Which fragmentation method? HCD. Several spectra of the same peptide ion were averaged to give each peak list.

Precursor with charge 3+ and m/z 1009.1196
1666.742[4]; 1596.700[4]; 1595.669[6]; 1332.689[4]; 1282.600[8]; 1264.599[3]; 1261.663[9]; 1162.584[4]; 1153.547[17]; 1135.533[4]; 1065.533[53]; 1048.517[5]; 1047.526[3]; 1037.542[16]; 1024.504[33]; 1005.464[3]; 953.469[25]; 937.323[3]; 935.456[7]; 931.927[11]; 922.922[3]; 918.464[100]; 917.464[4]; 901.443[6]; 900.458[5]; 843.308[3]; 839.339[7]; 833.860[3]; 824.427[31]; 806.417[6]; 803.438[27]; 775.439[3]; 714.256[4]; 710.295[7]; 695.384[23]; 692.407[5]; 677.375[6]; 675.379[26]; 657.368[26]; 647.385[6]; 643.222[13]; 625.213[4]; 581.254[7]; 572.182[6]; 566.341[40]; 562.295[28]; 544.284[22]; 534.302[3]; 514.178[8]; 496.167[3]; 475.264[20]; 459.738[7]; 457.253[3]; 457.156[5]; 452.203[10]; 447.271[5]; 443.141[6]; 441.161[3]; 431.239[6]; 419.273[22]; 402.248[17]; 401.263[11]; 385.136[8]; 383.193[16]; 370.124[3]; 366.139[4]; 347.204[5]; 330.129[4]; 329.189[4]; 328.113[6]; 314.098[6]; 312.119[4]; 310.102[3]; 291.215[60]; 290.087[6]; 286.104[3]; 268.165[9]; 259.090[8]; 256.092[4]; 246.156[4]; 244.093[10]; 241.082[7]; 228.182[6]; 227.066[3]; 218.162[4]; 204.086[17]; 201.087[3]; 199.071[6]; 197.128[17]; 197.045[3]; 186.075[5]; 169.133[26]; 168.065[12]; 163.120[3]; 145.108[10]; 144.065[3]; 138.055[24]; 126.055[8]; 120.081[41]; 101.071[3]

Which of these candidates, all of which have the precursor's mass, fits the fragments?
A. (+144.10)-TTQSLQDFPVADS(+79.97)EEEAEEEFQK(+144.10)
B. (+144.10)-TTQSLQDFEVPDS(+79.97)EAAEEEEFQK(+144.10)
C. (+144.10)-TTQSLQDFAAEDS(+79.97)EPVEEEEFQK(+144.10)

Candidate A. Matched b and y ions: 20 for A, 15 for B and 14 for C.

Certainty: 99%
Annotated peaks: 918.464 b7+, 291.215 y1+, 1065.533 b8+, 120.081 imm F, 566.341 y3+, 1024.504 y7+, 824.427 y5+, 562.295 b4+, 803.438 b6+, 657.368 b5-H2O+, 675.379 b5+, 169.133 int PV-CO, 953.469 y6+, 695.384 y4+, 544.284 b4-H2O+, 419.273 y2+, 475.264 b3+, 402.248 y2-NH3+, 197.128 int PV, 1153.547 y8+, 383.193 int PVAD, 1037.542 a8+, 401.263 y2-H2O+, 931.927 y15-H3PO4++, 145.108 intact tag, 244.093 int QD, 268.165 int PVA, 1261.663 b10+, 1282.600 y9+, 259.090 int EE, 241.082 int EE-H2O, 935.456 y6-H2O+, 806.417 y5-H2O+, 677.375 y4-H2O+, 647.385 a5+, 901.443 b7-NH3+, 1595.669 y12-H3PO4+, 900.458 b7-H2O+, 347.204 b2+, 447.271 a3+, 246.156 b1+, 1135.533 y8-H2O+, 1162.584 b9+, 218.162 a1+, 1596.700 b13-H2O+, 1332.689 b11+, 312.119 int EEA-H2O, 330.129 int EEA, 457.253 b3-H2O+, 201.087 int EA, 101.071 imm Q, 1005.464 y16-H3PO4++, 534.302 a4+, 775.439 a6+, 1047.526 b8-H2O+, 833.860 y13-H3PO4++